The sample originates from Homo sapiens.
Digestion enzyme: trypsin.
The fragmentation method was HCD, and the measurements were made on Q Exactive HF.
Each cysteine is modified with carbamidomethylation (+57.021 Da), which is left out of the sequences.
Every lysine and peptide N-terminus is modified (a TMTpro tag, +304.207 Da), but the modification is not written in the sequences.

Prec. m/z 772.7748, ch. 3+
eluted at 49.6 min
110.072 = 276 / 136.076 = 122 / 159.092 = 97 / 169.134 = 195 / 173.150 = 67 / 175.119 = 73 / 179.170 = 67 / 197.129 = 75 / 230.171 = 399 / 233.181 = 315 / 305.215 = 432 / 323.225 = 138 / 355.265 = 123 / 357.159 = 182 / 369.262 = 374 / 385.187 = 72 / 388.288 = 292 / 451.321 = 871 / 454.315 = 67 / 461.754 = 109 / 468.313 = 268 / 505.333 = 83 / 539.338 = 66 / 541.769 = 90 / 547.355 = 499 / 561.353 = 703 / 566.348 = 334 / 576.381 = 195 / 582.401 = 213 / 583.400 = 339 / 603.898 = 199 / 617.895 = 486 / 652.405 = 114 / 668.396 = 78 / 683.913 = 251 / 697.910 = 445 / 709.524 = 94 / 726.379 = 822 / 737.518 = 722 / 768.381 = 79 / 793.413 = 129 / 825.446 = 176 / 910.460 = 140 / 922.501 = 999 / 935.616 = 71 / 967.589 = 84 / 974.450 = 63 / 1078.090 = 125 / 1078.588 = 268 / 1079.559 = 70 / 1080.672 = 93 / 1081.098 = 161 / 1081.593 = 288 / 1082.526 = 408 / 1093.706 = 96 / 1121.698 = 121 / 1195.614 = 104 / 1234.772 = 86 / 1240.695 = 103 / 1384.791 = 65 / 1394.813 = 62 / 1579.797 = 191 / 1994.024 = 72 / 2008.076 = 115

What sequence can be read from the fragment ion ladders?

In neutral form, the 3+ precursor at m/z 772.7748 has a mass of 2315.303 Da.

y series (read from the C-terminus; start 19.018, water plus a proton):
y1 451.321: +432.303 = K(+304.21)
y2 566.348: +115.027 = D
y3 726.379: +160.031 = C(+57.02)
y4 825.446: +99.067 = V
y5 922.501: +97.055 = P
y6 1082.526: +160.025 = C(+57.02)
y7 1195.614: +113.088 = L/I
y? 1579.797: +384.183 = an open gap
Last y ion to MH+: 736.51 = K(+304.21) with the terminal +304.21

The b-ion series, read from the N-terminus, with a start of 1.007 (one proton):
b1 737.518: +736.511 = K(+304.21) with the terminal +304.21
b3 935.616: +198.098 = a gap that could be P + T
b4 1121.698: +186.082 = W
b5 1234.772: +113.074 = L/I
b6 1394.813: +160.041 = C(+57.02)

Putting the steps together: K{198.098}WLCPVCDK. This is not a full sequence. Leu and Ile weigh the same, so both are written L.

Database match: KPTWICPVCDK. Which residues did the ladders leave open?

PT accounts for the 198.098 gap (calc. 198.100).
Calculated mass 2315.295 Da; observed 2315.303 Da.

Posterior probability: 99%
Matched peaks: 159.09 immonium W, 169.13 PV-CO internal, 197.13 PV internal, 305.22 tag ion, 357.16 CPV internal, 369.26 b1²⁺, 385.19 PTW internal, 451.32 y1, 461.75 y5²⁺, 468.31 b3²⁺, 541.77 y6²⁺, 561.35 b4²⁺, 566.35 y2, 617.90 b5²⁺, 697.91 b6²⁺, 709.52 a1, 726.38 y3, 737.52 b1, 825.45 y4, 922.50 y5, 935.62 b3, 1082.53 y6, 1093.71 a4, 1121.70 b4, 1195.61 y7, 1234.77 b5, 1394.81 b6, 1579.80 y10